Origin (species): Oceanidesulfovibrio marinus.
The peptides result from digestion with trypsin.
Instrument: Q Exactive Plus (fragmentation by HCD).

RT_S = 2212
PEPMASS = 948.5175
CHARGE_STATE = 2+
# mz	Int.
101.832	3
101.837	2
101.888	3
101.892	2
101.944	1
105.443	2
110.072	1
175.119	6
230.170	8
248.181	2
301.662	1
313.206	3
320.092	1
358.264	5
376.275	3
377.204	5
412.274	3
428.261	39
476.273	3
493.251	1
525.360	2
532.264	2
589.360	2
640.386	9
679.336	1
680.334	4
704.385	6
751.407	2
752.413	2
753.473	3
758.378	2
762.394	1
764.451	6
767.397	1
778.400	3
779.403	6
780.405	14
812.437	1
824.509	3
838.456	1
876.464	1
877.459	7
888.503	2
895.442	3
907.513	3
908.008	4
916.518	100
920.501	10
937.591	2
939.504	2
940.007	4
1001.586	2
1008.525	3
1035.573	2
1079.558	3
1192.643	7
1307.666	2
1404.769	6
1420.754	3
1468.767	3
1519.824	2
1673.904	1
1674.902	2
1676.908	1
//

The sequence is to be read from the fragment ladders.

With m/z 948.5175 and charge 2+, the precursor has a neutral mass of 1895.020 Da.

y series (read from the C-terminus; start 19.018, water plus a proton):
y1 175.119: +156.101 = R
y? 428.261: +253.142 = a gap that fits P + R (order open)
y? 758.378: +330.117 = an open gap
y? 895.442: +137.064 = H
y? 1008.525: +113.083 = L/I
y? 1079.558: +71.033 = A
y? 1192.643: +113.085 = L/I
y? 1307.666: +115.023 = D
y? 1420.754: +113.088 = L/I
y? 1519.824: +99.070 = V
From the end of the y ladder to the whole peptide (MH+): 376.20 = M(+15.99) with the terminal +229.16

b ladder (N-terminus first), start = proton (1.007):
b1 377.204: +376.197 = M(+15.99) with the terminal +229.16
b2 476.273: +99.069 = V
b3 589.360: +113.087 = L/I
b4 704.385: +115.025 = D
b6 888.503: +184.118 = a gap that fits A + L/I (order open)
b7 1001.586: +113.083 = L/I
b? 1468.767: +467.181 = an open gap

That gives (+229.16)-M(+15.99)VLDLALH{330.117}{253.142}R; these steps do not settle the rest. L = Leu or Ile.

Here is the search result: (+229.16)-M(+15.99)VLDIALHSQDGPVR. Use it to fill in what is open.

330.117 Da is SQD, whose residues add up to 330.118.
253.142 Da is GPV, whose residues add up to 253.143.
Its calculated mass is 1895.014 Da, and the precursor gives 1895.020.

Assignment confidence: 0.99
Peak labels:
916.518	p-CH4SO++
428.261	y4+
640.386	b4-CH4SO+
230.170	whole tag
1192.643	y11+
1404.769	b11-CH4SO+
175.119	y1+
704.385	b4+
377.204	b1+
940.007	p-NH3++
895.442	y8+
1079.558	y10+
1468.767	b11+
412.274	b2-CH4SO+
824.509	b6-CH4SO+
476.273	b2+
753.473	b5-CH4SO+
1008.525	y9+
1420.754	y13+
1307.666	y12+
888.503	b6+
937.591	b7-CH4SO+
758.378	y7+
1001.586	b7+
525.360	b3-CH4SO+
939.504	p-H2O++
589.360	b3+
1519.824	y14+
751.407	y14-H2O++
110.072	imm H